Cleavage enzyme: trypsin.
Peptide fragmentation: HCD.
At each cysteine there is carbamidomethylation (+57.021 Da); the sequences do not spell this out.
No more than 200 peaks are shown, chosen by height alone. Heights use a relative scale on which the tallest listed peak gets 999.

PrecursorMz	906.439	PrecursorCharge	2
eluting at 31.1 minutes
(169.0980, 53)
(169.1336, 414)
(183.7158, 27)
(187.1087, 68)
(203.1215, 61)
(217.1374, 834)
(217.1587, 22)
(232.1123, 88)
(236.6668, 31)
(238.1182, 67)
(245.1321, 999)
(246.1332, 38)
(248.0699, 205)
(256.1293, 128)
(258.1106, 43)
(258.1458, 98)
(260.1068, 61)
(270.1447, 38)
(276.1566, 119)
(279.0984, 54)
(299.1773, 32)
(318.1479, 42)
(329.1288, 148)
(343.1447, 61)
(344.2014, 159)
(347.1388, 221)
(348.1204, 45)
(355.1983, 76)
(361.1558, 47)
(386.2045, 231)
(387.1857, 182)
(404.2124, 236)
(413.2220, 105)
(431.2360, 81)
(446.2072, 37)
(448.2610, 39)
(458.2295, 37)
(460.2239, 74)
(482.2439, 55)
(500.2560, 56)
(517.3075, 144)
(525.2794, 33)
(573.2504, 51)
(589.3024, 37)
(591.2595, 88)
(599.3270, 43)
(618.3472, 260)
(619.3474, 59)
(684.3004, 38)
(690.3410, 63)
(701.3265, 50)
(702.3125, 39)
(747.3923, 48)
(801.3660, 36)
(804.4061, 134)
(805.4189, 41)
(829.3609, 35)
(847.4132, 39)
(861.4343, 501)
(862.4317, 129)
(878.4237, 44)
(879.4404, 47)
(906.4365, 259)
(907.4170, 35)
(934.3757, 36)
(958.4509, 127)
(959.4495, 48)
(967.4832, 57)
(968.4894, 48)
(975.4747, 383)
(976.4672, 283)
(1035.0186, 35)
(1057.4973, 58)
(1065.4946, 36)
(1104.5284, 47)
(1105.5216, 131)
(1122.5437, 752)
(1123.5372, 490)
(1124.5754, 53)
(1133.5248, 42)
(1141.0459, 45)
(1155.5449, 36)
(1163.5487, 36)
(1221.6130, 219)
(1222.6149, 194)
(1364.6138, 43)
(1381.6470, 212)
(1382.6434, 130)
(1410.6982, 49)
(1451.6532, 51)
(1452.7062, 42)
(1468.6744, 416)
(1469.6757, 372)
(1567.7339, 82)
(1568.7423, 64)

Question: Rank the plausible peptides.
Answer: LMVSCVFNGGETIQEK (0.99)

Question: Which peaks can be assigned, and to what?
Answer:
int. VS-H2O	169.0980
int. VS	187.1087
a2	217.1374
int. CV-CO	232.1123
b2	245.1321
b2 isotope	246.1332
int. SC	248.0699
int. QE	258.1106
y2-H2O	258.1458
int. CV	260.1068
y2	276.1566
int. MVS	318.1479
int. VSC-H2O	329.1288
b3	344.2014
int. VSC	347.1388
y3-H2O	386.2045
y3-NH3	387.1857
y3	404.2124
b4-H2O	413.2220
b4	431.2360
int. VSCV	446.2072
b5-H2O	573.2504
b5	591.2595
y5	618.3472
y5 isotope	619.3474
b6	690.3410
y6	747.3923
y7	804.4061
y8	861.4343
y8 isotope	862.4317
parent++	906.4365
y9-NH3	958.4509
y9-NH3 isotope	959.4495
y9	975.4747
b10	1065.4946
y10-H2O	1104.5284
y10-NH3	1105.5216
y10	1122.5437
y10 isotope	1123.5372
y11	1221.6130
y11 isotope	1222.6149
y12-NH3	1364.6138
y12	1381.6470
y12 isotope	1382.6434
y13-NH3	1451.6532
y13	1468.6744
y13 isotope	1469.6757
y14	1567.7339
y14 isotope	1568.7423

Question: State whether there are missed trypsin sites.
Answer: No missed sites.

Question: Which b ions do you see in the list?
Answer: b2, b3, b4, b5, b6 and b10.

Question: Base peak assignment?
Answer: You are looking at b2 at m/z 245.1321, which corresponds to the first 2 residues (LM), charge 1+.

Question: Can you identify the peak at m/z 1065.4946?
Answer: The peak at m/z 1065.4946 belongs to b10, i.e. the first 10 residues (LMVSCVFNGG), charge 1+.